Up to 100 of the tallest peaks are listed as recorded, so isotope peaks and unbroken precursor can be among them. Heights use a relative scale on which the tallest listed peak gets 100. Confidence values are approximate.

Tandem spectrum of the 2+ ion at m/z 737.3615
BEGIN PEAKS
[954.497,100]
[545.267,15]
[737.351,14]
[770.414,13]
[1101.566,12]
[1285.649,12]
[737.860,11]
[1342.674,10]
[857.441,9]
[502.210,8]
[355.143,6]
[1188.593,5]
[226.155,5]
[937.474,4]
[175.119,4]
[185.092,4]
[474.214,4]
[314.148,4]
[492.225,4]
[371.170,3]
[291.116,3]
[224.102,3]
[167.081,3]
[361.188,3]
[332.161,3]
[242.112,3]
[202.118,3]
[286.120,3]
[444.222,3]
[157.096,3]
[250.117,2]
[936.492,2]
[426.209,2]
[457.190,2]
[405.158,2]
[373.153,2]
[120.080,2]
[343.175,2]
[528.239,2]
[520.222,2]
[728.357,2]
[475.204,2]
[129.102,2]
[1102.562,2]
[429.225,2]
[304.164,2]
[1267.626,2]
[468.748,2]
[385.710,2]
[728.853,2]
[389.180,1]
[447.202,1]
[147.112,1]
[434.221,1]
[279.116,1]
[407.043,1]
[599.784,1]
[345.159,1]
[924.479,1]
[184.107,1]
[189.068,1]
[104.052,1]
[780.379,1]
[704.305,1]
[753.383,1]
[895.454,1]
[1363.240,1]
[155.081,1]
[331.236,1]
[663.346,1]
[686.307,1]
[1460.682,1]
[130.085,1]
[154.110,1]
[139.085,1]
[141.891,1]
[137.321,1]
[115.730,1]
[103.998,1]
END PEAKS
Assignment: MGPSFPSPKPGSER (near certain, 99%)
Elemental formula: C64H100N18O20S; Theoretical neutral mass: 1472.7082 Da; Mass error: +0.2 ppm; Matched intensity: 77%; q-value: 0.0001; Precursor neutral mass: 1472.708 Da; Residues whose order the peaks leave open: P8-K9, P10-S12
Fragment ions: 104.052 [M immonium], 120.080 [F immonium], 155.081 [GP internal], 157.096 [PS-CO internal], 167.081 [PS-H2O internal], 175.119 [y1], 185.092 [PS internal], 189.068 [b2], 224.102 [GPS-H2O internal], 226.155 [PK internal], 242.112 [GPS internal], 286.120 [b3], 304.164 [y2], 314.148 [PSF-H2O internal], 332.161 [PSF internal], 345.159 [a4], 355.143 [b4-H2O], 373.153 [b4], 385.710 [y7++], 389.180 [GPSF internal], 429.225 [y8++], 468.748 [y9-H2O++], 492.225 [a5], 502.210 [b5-H2O], 520.222 [b5], 528.239 [y5-NH3], 545.267 [y5], 704.305 [b7], 728.357 [precursor-H2O++], 728.853 [precursor-H2O++ isotope], 753.383 [y7-NH3], 770.414 [y7], 857.441 [y8], 936.492 [y9-H2O], 937.474 [y9-NH3], 954.497 [y9], 1101.566 [y10], 1102.562 [y10 isotope], 1188.593 [y11], 1285.649 [y12], 1342.674 [y13]

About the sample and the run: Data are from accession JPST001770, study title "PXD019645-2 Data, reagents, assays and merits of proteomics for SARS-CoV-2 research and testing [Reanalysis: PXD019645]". Proteins were subjected to digestion with trypsin. For these measurements the instrument was Orbitrap Fusion Lumos.